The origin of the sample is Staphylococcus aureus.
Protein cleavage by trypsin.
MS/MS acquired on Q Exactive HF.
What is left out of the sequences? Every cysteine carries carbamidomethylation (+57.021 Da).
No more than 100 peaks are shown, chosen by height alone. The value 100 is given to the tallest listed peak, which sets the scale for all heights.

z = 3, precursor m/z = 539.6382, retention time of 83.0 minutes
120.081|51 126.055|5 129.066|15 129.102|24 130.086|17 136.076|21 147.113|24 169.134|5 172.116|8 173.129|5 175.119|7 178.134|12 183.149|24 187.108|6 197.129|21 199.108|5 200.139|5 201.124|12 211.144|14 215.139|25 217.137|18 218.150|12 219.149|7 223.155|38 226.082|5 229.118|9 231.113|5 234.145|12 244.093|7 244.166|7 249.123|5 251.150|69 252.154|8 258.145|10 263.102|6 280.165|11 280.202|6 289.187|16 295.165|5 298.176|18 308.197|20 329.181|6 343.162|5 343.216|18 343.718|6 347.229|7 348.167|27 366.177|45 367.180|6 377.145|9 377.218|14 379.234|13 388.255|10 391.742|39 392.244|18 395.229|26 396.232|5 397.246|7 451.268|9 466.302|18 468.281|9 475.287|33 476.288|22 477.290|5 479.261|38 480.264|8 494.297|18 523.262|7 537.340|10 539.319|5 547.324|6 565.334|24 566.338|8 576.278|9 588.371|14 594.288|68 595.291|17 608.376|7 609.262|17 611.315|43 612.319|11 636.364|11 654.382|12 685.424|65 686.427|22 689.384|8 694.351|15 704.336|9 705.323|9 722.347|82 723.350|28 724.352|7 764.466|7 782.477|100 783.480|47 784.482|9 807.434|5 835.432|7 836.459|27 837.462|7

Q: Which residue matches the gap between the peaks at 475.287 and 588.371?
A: The spacing of 113.084 matches leucine or isoleucine (L/I), whose residue mass is 113.084.

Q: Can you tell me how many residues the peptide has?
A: Number of residues: 15.

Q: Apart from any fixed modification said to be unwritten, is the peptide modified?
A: No modification to report.

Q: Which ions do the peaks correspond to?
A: 147.11 is y1; 218.15 is y2; 289.19 is y3; 388.26 is y4; 475.29 is y5; 588.37 is y6; 685.42 is y7; 343.22 is y7(2+); 782.48 is y8; 391.74 is y8(2+); 251.15 is b2; 366.18 is b3; 479.26 is b4; 594.29 is b5; 722.35 is b6; 835.43 is b7; 129.10 is y1-H2O; 130.09 is y1-NH3; 200.14 is y2-H2O; 201.12 is y2-NH3; 764.47 is y8-H2O; 348.17 is b3-H2O; 576.28 is b5-H2O; 704.34 is b6-H2O; 705.32 is b6-NH3; 223.16 is a2; 451.27 is a4; 694.35 is a6; 807.43 is a7; 183.15 is int. IP-CO; 187.11 is int. SV; 211.14 is int. IP; 229.12 is int. LD; 244.09 is int. DQ; 258.15 is int. SVA; 280.17 is int. PIS-H2O; 298.18 is int. PIS; 308.20 is int. IPP; 329.18 is int. SVAA; 395.23 is int. PPIS; 397.25 is int. PISV; 468.28 is int. PISVA; 494.30 is int. PPISV; 539.32 is int. PISVAA; 565.33 is int. PPISVA; 252.15 is b2+i; 343.72 is y7(2+)+i; 367.18 is b3+i; 392.24 is y8(2+)+i; 396.23 is int. PPIS+i; 480.26 is b4+i; 566.34 is int. PPISVA+i; 595.29 is b5+i; 686.43 is y7+i; 723.35 is b6+i; 724.35 is b6+2i; 783.48 is y8+i; 784.48 is y8+2i

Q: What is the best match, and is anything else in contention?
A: HLDLDQIPPISVAAK, confident, 99%

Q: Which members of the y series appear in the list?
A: y1, y2, y3, y4, y5, y6, y7 and y8.

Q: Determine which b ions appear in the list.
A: b2, b3, b4, b5, b6 and b7.

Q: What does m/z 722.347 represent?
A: That peak, m/z 722.347, is b6: the first 6 residues (HLDLDQ), charge 1+.

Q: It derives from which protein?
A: Pyruvate oxidase (EQ90_03115, A0A2C9TPE6), residues 562 to 576 (other genes whose proteins hold it: 8).